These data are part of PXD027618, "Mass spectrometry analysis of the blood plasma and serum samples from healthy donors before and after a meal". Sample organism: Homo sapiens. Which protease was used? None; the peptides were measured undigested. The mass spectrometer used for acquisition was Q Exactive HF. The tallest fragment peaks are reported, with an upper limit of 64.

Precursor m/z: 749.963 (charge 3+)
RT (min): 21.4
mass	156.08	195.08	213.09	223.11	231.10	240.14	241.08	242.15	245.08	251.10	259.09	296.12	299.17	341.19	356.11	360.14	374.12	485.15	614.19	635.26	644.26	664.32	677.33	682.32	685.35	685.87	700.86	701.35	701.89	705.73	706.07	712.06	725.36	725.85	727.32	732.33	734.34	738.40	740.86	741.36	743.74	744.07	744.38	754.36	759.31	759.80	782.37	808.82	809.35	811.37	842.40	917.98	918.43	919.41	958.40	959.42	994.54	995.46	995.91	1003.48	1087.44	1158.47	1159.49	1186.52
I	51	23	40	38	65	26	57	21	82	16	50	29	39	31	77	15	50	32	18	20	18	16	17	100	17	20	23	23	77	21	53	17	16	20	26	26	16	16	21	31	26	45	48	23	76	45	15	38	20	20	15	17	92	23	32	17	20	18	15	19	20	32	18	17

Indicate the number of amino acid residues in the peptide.
19 residues in total.

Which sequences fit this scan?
{"EEDEEVTEEAEM[Oxidation]EPEDKGH": "99%"}

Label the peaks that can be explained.
682.32	y6+
356.11	b3-H2O+
759.31	y13++
231.10	a2+
241.08	b2-H2O+
156.08	y1+
259.09	b2+
374.12	b3+
808.82	y14++
958.40	y8+
1158.47	y10+
485.15	b4-H2O+
341.19	y3+
1087.44	y9+
635.26	y11-H2O++
811.37	y7+
644.26	y11++
614.19	b5-H2O+

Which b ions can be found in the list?
b2 and b3.

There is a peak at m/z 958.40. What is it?
What appears at m/z 958.40 is y8+, namely the last 8 residues (MEPEDKGH), charge 1+.

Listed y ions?
y1, y3, y6, y7, y8, y9, y10, y11, y13 and y14.